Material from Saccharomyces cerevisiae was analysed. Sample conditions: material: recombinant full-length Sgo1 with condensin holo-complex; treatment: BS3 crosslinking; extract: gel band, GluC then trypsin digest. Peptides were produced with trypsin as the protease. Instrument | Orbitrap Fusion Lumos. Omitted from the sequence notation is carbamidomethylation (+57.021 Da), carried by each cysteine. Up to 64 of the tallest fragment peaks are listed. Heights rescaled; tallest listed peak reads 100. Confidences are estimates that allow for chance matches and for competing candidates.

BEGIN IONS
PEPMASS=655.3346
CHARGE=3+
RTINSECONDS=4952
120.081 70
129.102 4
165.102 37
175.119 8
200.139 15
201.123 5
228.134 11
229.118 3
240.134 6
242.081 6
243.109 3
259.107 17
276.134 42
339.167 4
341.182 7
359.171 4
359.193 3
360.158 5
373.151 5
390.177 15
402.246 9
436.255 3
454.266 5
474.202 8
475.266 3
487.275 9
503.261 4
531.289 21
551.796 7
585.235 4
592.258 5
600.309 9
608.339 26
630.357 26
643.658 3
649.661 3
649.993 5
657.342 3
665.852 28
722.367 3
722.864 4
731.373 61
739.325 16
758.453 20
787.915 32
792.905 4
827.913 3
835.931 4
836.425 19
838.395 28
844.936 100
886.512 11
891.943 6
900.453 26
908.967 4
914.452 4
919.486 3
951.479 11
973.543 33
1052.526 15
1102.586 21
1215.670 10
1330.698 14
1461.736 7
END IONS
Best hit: FQNLMDLESQKVENIR, probability 99%
Chemical formula: C84H138N24O28S
Cleavages seen: 14 of 15
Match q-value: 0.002
Protein match: Shugoshin (SGO1, Q08490)
Neutral mass: 1962.982 Da
Cleavage: one end was not made by the enzyme
Residues whose order the peaks leave open: N14-I15
Fragment matches: 844.936 (y14++), 120.081 (imm(F)), 731.373 (y12++), 276.134 (b2), 973.543 (y8), 787.915 (y13++), 665.852 (y11++), 630.357 (y5), 900.453 (y15-NH3++), 608.339 (y10++), 1102.586 (y9), 531.289 (y4), 758.453 (y6), 836.425 (y14-NH3++), 259.107 (b2-NH3), 390.177 (b3), 200.139 (NL-CO internal), 1330.698 (y11), 228.134 (NL internal), 886.512 (y7), 1215.670 (y10), 487.275 (y8++), 402.246 (y3), 474.202 (NLMD internal), 175.119 (y1), 1461.736 (y12), 551.796 (y9++), 201.123 (DL-CO internal), 360.158 (LMD internal), 649.993 (parent-NH3+++ 13C), 373.151 (b3-NH3), 722.864 (y12-NH3++), 908.967 (y15++), 503.261 (b4), 835.931 (y14-H2O++), 657.342 (y11-NH3++), 243.109 (QN internal), 475.266 (a4), 649.661 (parent-NH3+++), 229.118 (DL internal), 722.367 (y12-H2O++)